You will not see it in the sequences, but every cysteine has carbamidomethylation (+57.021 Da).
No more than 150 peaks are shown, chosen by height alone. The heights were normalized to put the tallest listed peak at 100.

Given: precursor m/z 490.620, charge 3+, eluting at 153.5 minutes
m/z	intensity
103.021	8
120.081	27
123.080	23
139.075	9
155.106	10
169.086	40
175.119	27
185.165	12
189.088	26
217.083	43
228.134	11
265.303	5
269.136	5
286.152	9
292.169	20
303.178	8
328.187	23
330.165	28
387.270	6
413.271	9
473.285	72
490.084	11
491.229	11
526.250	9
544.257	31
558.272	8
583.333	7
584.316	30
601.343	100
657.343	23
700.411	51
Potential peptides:
* SEIVDILVQGLQR, 90%
Mods: none; Molecular formula: C64H112N18O21; Calculated mass: 1468.8249 Da; Backbone bonds with an ion: 9 of 12; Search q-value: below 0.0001
Identified fragments: 175.119: y1+, 303.178: y2+, 473.285: y4+, 601.343: y5+, 700.411: y6+, 217.083: b2+, 330.165: b3+, 544.257: b5+, 657.343: b6+, 286.152: y2-NH3+, 584.316: y5-NH3+, 526.250: b5-H2O+, 189.088: a2+, 228.134: internal-VQ, 328.187: internal-IVD

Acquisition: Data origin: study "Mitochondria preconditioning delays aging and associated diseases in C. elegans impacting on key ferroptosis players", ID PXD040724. The sample analysed here came from Caenorhabditis elegans. Conditions of this sample: material: whole worms; extract: tryptic digest of worm lysate. The peptides result from digestion with trypsin. The mass spectrometer used for acquisition was Q Exactive.